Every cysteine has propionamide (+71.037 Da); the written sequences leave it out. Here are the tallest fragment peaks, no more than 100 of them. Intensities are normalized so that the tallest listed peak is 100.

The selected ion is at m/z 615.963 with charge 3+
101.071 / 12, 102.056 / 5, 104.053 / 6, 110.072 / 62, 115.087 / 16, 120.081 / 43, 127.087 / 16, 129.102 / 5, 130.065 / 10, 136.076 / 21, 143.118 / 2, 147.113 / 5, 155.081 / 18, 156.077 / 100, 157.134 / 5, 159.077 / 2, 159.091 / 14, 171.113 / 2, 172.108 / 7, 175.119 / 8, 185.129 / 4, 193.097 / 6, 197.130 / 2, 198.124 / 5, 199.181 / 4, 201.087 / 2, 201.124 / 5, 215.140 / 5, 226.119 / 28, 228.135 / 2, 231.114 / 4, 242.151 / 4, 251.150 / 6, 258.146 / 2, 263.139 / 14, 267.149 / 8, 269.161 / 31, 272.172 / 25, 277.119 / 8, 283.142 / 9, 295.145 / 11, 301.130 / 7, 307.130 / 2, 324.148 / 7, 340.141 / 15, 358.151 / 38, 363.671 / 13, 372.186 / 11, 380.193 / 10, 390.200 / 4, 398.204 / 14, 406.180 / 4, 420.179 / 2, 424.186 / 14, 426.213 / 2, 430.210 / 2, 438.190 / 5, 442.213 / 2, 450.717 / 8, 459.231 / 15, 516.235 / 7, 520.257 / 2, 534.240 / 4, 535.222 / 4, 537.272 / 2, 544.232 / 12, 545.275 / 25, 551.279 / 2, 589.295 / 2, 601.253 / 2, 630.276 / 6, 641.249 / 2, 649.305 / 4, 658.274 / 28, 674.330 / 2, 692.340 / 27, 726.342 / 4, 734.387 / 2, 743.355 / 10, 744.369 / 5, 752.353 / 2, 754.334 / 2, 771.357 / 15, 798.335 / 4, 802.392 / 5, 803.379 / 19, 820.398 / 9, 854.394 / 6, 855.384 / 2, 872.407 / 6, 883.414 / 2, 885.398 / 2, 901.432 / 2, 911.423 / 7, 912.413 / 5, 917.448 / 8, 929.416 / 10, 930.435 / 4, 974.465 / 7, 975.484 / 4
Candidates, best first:
  GYHWNITGPQFFELH	very high, 99%
Modified residues: none
Chemical formula: C89H116N22O22
Calculated monoisotopic mass: 1844.8635 Da
Intensity explained: 76%
Precursor neutral mass: 1844.867 Da
Assignments:
  101.071 immonium Q
  102.056 immonium E
  110.072 immonium H
  120.081 immonium F
  127.087 int GP-CO
  136.076 immonium Y
  155.081 int GP
  156.077 y1
  159.077 int TG
  159.091 immonium W
  193.097 a2
  197.130 int IT-H2O
  198.124 int PQ-CO
  215.140 int IT
  226.119 int PQ
  228.135 int NI
  251.150 y2-H2O
  267.149 int FF-CO
  269.161 y2
  277.119 int FE
  283.142 int GPQ
  295.145 int FF
  301.130 int YH
  324.148 int HW
  340.141 b3-H2O
  358.151 b3
  380.193 y3-H2O
  390.200 int FEL
  398.204 y3
  406.180 int FFE-H2O
  424.186 int FFE
  430.210 int GPQF
  438.190 int HWN
  450.717 y7-NH3 2+
  459.231 y7 2+
  516.235 a4
  520.257 int PQFF
  537.272 int FFEL
  544.232 b4
  545.275 y4
  601.253 int YHWN
  630.276 a5
  641.249 b5-NH3
  658.274 b5
  674.330 y5-H2O
  692.340 y5
  754.334 b6-NH3
  771.357 b6
  802.392 y6-H2O
  803.379 y6-NH3
  820.398 y6
  854.394 b7-H2O
  855.384 b7-NH3
  872.407 b7
  911.423 b8-H2O
  917.448 y7
  974.465 y8

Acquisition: The sample was digested using trypsin. What were the spectra measured on? Q Exactive.